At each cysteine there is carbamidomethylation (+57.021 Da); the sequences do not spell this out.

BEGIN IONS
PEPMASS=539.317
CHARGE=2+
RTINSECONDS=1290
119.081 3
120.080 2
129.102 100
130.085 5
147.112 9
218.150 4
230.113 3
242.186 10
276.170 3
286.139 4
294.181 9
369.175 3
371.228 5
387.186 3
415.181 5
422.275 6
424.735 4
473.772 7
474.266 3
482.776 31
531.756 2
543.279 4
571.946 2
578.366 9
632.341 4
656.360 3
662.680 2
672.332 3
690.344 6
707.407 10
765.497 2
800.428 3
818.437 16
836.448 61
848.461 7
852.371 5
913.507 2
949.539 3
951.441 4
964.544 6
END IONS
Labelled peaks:
m/z 147.112: y1 +K
m/z 294.181: y2 +F
m/z 422.275: y3 +K
m/z 578.366: y5 +GV
m/z 707.407: y6 +E
m/z 836.448: y7 +E
m/z 964.544: y8 +K
m/z 482.776: y8++
m/z 242.186: b2 +IK
m/z 371.228: b3 +E
m/z 656.360: b6 +EGV
m/z 129.102: y1-H2O
m/z 130.085: y1-NH3
m/z 276.170: y2-H2O
m/z 818.437: y7-H2O
m/z 473.772: y8-H2O++
m/z 474.266: y8-NH3++
m/z 913.507: b8-H2O
m/z 286.139: internal EGV
m/z 369.175: internal KEE-H2O
m/z 387.186: internal KEE
m/z 415.181: internal EEGV
m/z 120.080: immonium F
Match: IKEEGVKFK [0.99]
Mods: none
Elemental formula: C50H84N12O14
Monoisotopic mass: 1076.6230 Da
Share of listed intensity explained: 84%
Bonds covered: 7 of 8
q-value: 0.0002
Protein's organism: Flavobacterium johnsoniae
Order taken from the database: G5-V6

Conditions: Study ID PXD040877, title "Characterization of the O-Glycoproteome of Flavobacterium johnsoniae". Species of origin: Flavobacterium johnsoniae UW101. Digested with trypsin. The mass spectrometer was Orbitrap Fusion Lumos.